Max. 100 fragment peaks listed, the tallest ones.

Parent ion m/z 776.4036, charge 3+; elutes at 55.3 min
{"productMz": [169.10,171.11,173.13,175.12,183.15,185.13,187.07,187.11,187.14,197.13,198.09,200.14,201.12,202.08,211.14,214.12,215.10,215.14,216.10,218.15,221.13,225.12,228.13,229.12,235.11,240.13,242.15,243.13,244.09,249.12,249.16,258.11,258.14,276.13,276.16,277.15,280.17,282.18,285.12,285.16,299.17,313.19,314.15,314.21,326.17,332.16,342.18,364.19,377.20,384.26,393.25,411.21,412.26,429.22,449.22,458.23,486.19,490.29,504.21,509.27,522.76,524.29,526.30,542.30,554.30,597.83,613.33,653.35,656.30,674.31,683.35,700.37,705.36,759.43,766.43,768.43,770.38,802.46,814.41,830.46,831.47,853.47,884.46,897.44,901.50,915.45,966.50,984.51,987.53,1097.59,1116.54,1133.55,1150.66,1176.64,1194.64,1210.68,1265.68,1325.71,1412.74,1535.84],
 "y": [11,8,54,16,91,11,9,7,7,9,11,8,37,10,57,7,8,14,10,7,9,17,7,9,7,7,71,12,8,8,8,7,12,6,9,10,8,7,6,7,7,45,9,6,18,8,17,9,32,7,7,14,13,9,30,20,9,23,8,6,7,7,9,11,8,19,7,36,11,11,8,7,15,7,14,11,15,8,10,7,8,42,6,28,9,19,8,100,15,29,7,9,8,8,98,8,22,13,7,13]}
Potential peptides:
1. IQAVNSSNTFAPIMSLYLTEK - firm
Chemical formula: C104H167N25O33S; Bonds covered: 18 of 20; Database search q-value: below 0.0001; Protein match: Dihydroorotase (pyrC, B6ER91); Position in protein: 59-79; Protein's organism: Aliivibrio salmonicida
Matched peaks: y2 = 276.16; y3 = 377.20; y4 = 490.29; y5 = 653.35; y6 = 766.43; y7 = 853.47; y8 = 984.51; y9 = 1097.59; y10 = 1194.64; y10²⁺ = 597.83; y11 = 1265.68; y12 = 1412.74; b2 = 242.15; b3 = 313.19; b4 = 412.26; b5 = 526.30; b6 = 613.33; b7 = 700.37; b8 = 814.41; b9 = 915.45; b11 = 1133.55; y2-H2O = 258.14; y8-H2O = 966.50; y10-H2O = 1176.64; b2-NH3 = 225.12; b5-NH3 = 509.27; b9-H2O = 897.44; b11-NH3 = 1116.54; a4 = 384.26; internal AP = 169.10; internal AV = 171.11; internal SL-CO = 173.13; internal PI-CO = 183.15; internal LT-CO = 187.14; internal LT-H2O = 197.13; internal NT-H2O = 198.09; internal SL = 201.12; internal NS = 202.08; internal PI = 211.14; internal VN = 214.12; internal LT = 215.14; internal NT = 216.10; internal TF-CO = 221.13; internal TF = 249.12; internal LY-CO = 249.16; internal LY = 277.15; internal API = 282.18; internal AVN = 285.16; internal QAV = 299.17; internal IMS-H2O = 314.15; internal IMS = 332.16; internal PIM = 342.18; internal SLY = 364.19; internal PIMS = 429.22; internal PIMSL = 542.30; internal PIMSLY = 705.36

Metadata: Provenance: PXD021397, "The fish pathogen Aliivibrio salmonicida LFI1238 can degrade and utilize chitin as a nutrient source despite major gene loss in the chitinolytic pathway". Source species: Aliivibrio salmonicida LFI1238. Sample conditions: strain: LFI1238; medium: minimal medium with 1% beta-chitin as sole carbon source; time: mid-exponential phase. Enzyme used for proteolysis: trypsin. Acquisition details: instrument Q Exactive, fragmentation HCD.